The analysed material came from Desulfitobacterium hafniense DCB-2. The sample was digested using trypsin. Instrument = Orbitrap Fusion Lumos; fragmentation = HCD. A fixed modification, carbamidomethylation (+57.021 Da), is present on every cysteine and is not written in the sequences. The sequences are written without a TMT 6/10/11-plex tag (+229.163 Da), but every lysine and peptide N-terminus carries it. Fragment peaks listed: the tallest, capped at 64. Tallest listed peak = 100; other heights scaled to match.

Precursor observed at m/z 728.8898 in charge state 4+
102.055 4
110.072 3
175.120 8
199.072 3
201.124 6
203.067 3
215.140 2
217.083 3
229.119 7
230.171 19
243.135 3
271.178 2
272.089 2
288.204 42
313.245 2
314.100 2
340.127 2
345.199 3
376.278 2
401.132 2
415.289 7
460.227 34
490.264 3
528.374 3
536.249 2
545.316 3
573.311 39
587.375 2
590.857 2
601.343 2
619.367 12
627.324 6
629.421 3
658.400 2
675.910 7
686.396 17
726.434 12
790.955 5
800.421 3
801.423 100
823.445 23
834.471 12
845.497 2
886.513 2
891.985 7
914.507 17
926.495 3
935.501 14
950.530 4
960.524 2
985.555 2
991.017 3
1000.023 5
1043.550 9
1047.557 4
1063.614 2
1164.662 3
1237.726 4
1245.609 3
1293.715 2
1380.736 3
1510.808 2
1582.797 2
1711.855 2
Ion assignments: [(102.06, "immonium E"), (110.07, "immonium H"), (175.12, "y(1)"), (199.07, "internal ES-H2O"), (201.12, "internal DI-CO"), (203.07, "internal SD"), (215.14, "internal TL"), (217.08, "internal ES"), (229.12, "internal DI"), (230.17, "intact tag"), (243.14, "internal LE"), (271.18, "y(2)-NH3"), (288.20, "y(2)"), (340.13, "internal HSD"), (345.20, "b(1)"), (415.29, "internal GK"), (460.23, "b(2)"), (490.26, "y(4)"), (528.37, "internal LGK"), (536.25, "internal PVHSD"), (545.32, "a(3)"), (573.31, "b(3)"), (590.86, "y(8)²⁺"), (619.37, "y(9)²⁺"), (627.32, "y(5)"), (629.42, "internal TLGK"), (658.40, "a(4)"), (675.91, "y(10)²⁺"), (686.40, "b(4)"), (726.43, "y(11)²⁺"), (790.96, "y(12)²⁺"), (801.42, "b(5)"), (823.45, "y(7)"), (834.47, "y(13)²⁺"), (886.51, "a(6)"), (891.99, "y(14)²⁺"), (914.51, "b(6)"), (926.50, "y(15)-H2O²⁺"), (935.50, "y(15)²⁺"), (991.02, "y(16)-H2O²⁺"), (1000.02, "y(16)²⁺"), (1043.55, "b(7)"), (1047.56, "y(17)-H2O²⁺"), (1237.73, "y(9)"), (1245.61, "b(9)")]
Candidate: DDILDLESDSETLGKPVHSDLR 99%
Error: +4.1 ppm
Explained intensity: 92%
Cleavages seen: 19 of 21
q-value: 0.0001
Protein: Farnesyl diphosphate synthase (Dhaf_3491, B8FQ48)
Species: Desulfitobacterium hafniense
Order taken from the database: P16-V17, S19-D20